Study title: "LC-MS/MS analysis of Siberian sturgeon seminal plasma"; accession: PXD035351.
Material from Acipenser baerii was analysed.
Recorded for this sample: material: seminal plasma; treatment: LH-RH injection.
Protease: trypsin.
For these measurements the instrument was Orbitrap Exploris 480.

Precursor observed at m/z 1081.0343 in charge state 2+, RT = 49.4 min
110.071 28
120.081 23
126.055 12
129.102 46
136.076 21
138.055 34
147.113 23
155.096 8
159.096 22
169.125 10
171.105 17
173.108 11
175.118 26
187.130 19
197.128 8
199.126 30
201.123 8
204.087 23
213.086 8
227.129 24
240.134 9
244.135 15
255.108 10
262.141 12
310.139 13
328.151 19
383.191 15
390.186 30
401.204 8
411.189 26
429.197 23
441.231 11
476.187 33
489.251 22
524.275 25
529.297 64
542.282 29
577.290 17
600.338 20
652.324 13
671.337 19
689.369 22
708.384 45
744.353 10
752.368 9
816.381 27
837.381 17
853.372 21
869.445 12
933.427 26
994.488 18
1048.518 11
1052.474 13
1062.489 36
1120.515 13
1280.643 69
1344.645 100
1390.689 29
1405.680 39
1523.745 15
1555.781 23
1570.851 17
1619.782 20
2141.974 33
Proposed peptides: {"TPETLFQPSNIGM[Oxidation]EAPGIDK": "90%"}
Modified residues: oxidation on M13; Calculated monoisotopic mass: 2160.0409 Da; Precursor error: +6.1 ppm; Share of listed intensity explained: 42%; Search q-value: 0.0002
Ion assignments:
ion	m/z
imm. F	120.081
y(1)-H2O	129.102
y(1)	147.113
y(2)	262.141
b(3)-H2O	310.139
b(3)	328.151
int. PGID	383.191
a(4)	401.204
b(4)-H2O	411.189
b(4)	429.197
int. PETL	441.231
b(5)-H2O	524.275
y(5)	529.297
b(5)	542.282
y(6)	600.338
b(6)-H2O	671.337
y(9)	933.427
y(13)-CH4SO	1280.643
y(13)	1344.645
y(15)-CH4SO	1555.781
y(15)	1619.782